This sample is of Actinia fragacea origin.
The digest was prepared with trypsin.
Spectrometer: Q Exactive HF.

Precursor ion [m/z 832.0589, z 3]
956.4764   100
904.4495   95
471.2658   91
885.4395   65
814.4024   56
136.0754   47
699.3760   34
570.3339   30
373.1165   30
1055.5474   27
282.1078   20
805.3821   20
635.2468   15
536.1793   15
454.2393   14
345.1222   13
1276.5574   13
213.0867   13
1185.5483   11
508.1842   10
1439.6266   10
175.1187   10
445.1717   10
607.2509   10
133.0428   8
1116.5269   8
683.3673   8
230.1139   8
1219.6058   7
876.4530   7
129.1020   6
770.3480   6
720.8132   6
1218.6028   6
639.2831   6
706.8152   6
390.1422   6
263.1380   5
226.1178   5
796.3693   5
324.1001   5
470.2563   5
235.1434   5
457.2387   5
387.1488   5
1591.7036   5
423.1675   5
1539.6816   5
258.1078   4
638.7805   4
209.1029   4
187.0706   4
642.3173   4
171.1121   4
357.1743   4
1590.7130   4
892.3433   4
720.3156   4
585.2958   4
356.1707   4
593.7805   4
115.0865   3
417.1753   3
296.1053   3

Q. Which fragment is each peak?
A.
- 175.12: y1 +R
- 471.27: y4 +PQA
- 570.33: y5 +V
- 699.38: y6 +E
- 814.40: y7 +D
- 885.44: y8 +A
- 956.48: y9 +A
- 1055.55: y10 +V
- 1218.60: y11 +Y
- 1590.71: y14 +PDC(cam)
- 457.24: b5
- 585.30: b6 +Q
- 642.32: b7 +G
- 805.38: b8 +Y
- 904.45: b9 +V
- 1116.53: b11 +PD
- 1276.56: b12 +C(cam)
- 638.78: b12++
- 1439.63: b13 +Y
- 720.32: b13++
- 454.24: y4-NH3
- 1591.70: b15-H2O
- 876.45: a9
- 171.11: internal VA
- 187.07: internal AD
- 213.09: internal PD
- 226.12: internal PQ
- 235.14: internal YV-CO
- 258.11: internal AAD
- 263.14: internal YV
- 296.11: internal C(cam)Y-CO
- 324.10: internal C(cam)Y
- 357.17: internal VAAD
- 373.12: internal PDC(cam)
- 387.15: internal AADE
- 423.17: internal C(cam)YV
- 536.18: internal PDC(cam)Y
- 635.25: internal PDC(cam)YV
- 133.04: imm. C(cam)
- 136.08: imm. Y
- 639.28: b12++ M+1
- 720.81: b13++ M+1
- 1219.61: y11 M+1

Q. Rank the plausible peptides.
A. KAAADQGYVPDC(cam)YVAADEVPQAR [99%]

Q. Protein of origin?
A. Uncharacterized protein LOC116289900 (LOC116289900, A0A6P8HAR1, Actinia tenebrosa), residues 203 to 225.

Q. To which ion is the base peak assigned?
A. For m/z 956.4764, the assignment is y9: the last 9 residues (AADEVPQAR), charge 1+.